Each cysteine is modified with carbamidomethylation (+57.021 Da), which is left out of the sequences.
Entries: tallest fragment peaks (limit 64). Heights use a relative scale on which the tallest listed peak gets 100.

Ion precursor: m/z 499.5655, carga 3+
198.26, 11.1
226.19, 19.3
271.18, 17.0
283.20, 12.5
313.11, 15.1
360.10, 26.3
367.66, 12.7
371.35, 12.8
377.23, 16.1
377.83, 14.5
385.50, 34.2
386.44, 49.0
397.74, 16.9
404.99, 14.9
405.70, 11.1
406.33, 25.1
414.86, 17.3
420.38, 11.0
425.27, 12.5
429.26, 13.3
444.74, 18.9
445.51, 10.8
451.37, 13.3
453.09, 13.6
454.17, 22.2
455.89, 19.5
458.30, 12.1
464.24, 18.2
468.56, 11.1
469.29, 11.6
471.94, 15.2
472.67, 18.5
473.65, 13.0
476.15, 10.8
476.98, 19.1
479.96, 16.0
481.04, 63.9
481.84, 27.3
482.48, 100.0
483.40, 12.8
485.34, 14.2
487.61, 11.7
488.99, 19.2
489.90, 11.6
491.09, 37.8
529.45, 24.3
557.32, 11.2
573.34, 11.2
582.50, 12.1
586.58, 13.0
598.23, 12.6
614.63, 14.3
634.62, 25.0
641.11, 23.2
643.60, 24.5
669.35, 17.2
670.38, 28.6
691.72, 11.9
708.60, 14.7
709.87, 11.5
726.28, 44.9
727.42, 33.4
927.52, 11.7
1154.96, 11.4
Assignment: GNRGSGGGQGSTNYGK, probability 99%
Calculated monoisotopic mass: 1495.6764 Da
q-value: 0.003
Protein: Heterogeneous nuclear ribonucleoprotein A/B (Hnrnpab, Q99020)
Taxon: Mus musculus
Residues the ladder does not order: N2-G4, S5-G6, T12-K16
Identified fragments:
582.50,y5
669.35,y6
726.28,y7
481.04,y15+++
385.50,b4
529.45,b6
586.58,b7
643.60,b8
386.44,b9++
414.86,b10++
458.30,b11++
708.60,y7-H2O

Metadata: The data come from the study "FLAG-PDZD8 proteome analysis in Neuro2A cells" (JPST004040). The biological material was derived from Mus musculus. Sample conditions: strain: Neuro2A; material: cells; extract: anti-FLAG immunoprecipitate, SDS-PAGE gel. The enzyme used for digestion was trypsin. The mass spectrometer used for acquisition was LTQ Orbitrap. The fragment scans are low resolution (about ±0.5 m/z).